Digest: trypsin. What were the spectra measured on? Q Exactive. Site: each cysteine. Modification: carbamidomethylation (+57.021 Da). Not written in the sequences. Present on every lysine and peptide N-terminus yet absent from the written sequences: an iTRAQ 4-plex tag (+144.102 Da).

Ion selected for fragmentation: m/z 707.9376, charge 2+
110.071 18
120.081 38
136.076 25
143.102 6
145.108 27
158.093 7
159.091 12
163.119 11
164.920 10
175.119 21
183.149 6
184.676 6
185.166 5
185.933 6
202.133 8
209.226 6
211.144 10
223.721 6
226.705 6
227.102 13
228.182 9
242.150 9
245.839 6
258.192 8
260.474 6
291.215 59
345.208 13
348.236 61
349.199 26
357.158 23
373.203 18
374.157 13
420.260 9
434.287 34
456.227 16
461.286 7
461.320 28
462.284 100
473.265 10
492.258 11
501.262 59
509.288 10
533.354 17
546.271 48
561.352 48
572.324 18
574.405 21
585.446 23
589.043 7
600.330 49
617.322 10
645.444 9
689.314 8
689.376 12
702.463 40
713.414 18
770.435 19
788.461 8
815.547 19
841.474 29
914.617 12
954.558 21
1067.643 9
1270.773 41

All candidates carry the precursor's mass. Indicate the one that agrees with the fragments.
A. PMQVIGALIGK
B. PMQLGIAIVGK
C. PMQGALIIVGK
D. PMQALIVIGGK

A, sequence PMQVIGALIGK. Number of matched b and y ions: 16 for A, 6 for B, 6 for C and 6 for D.

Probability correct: 0.99
Assignments:
- y2, 348.236
- b3, 501.262
- y1, 291.215
- b4, 600.330
- y6, 702.463
- b7, 841.474
- y3, 461.320
- whole tag, 145.108
- y4, 574.405
- b8, 954.558
- y7, 815.547
- b6, 770.435
- b2, 373.203
- b5, 713.414
- a2, 345.208
- y8, 914.617
- a3, 473.265
- internal IGA, 242.150
- b9, 1067.643
- y5, 645.444